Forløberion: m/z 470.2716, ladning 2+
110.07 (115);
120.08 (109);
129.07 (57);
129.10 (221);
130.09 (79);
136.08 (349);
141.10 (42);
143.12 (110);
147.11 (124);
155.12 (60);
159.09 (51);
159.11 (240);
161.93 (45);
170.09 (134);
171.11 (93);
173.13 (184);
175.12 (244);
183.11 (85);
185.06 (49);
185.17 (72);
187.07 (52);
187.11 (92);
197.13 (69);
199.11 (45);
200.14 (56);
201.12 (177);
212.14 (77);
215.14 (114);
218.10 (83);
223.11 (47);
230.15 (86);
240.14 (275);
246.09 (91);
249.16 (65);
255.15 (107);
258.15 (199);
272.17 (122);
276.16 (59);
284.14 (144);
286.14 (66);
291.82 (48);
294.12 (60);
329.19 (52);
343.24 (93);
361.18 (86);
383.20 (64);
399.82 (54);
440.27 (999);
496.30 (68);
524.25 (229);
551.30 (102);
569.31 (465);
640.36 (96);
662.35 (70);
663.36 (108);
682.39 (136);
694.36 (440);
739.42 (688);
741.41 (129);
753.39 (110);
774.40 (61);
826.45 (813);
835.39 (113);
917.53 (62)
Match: LSGIEPAPR, 0.99
Modifications: none; Elemental formula: C41H70N12O13; Calculated monoisotopic mass: 938.5185 Da; Share of listed intensity explained: 51%; Residues the ladder does not order: P6-A7
Annotation:
143.12 → int GI-CO
171.11 → int GI
173.13 → a2
175.12 → y1
183.11 → b2-H2O
201.12 → b2
230.15 → a3
240.14 → b3-H2O
255.15 → y2-NH3
258.15 → b3
272.17 → y2
276.16 → y5-H2O^2
440.27 → y4
551.30 → y5-H2O
569.31 → y5
682.39 → y6
739.42 → y7
826.45 → y8

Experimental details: Digest: trypsin. Instrument: Orbitrap Fusion Lumos (fragmentation by HCD).